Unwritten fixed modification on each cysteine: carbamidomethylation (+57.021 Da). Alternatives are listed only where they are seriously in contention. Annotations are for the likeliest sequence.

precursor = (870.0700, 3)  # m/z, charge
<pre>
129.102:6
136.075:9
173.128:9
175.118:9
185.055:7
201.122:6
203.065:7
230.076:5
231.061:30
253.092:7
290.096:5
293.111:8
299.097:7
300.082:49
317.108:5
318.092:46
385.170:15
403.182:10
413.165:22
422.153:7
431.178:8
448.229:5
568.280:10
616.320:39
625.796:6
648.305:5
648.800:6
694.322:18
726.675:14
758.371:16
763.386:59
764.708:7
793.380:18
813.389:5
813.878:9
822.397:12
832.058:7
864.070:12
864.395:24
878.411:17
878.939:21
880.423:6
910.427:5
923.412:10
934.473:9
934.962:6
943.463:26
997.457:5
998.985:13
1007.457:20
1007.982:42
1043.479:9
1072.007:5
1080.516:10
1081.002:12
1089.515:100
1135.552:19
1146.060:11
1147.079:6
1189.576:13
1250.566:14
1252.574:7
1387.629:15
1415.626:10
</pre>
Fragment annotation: [(175.118, "y1 +R"), (448.229, "y3 +SW"), (616.320, "y5 +PA"), (763.386, "y6 +F"), (878.411, "y7 +D"), (1007.457, "y8 +E"), (1135.552, "y9 +K"), (568.280, "y9++"), (1250.566, "y10 +D"), (625.796, "y10++"), (1387.629, "y11 +H"), (694.322, "y11++"), (758.371, "y12++ +K"), (822.397, "y13++ +Q"), (878.939, "y14++ +L"), (943.463, "y15++ +E"), (1007.982, "y16++ +E"), (1089.515, "y17++ +Y"), (1146.060, "y18++ +I"), (1189.576, "y19++ +S"), (793.380, "y19+++"), (231.061, "b2 +N[Deamidated]D"), (318.092, "b3 +S"), (431.178, "b4 +I"), (923.412, "b15++"), (1081.002, "b18++ +FPA"), (813.389, "y13-H2O++"), (813.878, "y13-NH3++"), (934.962, "y15-NH3++"), (998.985, "y16-H2O++"), (1080.516, "y17-H2O++"), (300.082, "b3-H2O"), (413.165, "b4-H2O"), (203.065, "a2"), (290.096, "a3"), (403.182, "a4"), (864.070, "parent-H2O+++"), (864.395, "parent-NH3+++"), (173.128, "int(SI-CO)"), (201.122, "int(SI)"), (253.092, "int(HD)"), (293.111, "int(YE)"), (422.153, "int(YEE)"), (136.075, "Imm-Y")]
Peptide: N[Deamidated]DSIYEELQKHDKEDFPASWR - firm, 99%
PTMs: deamidation on N1; Theoretical neutral mass: 2607.1878 Da; From protein: Bis(5'-adenosyl)-triphosphatase (FHIT, P49789); Position in protein: 110-130; Species: Homo sapiens; Observed mass: 2607.188 Da; Order not shown by the fragments: N1-D2, P17-A18, S19-W20

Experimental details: Sample source (organism): Homo sapiens. Digestion enzyme: trypsin. Fragmentation | HCD.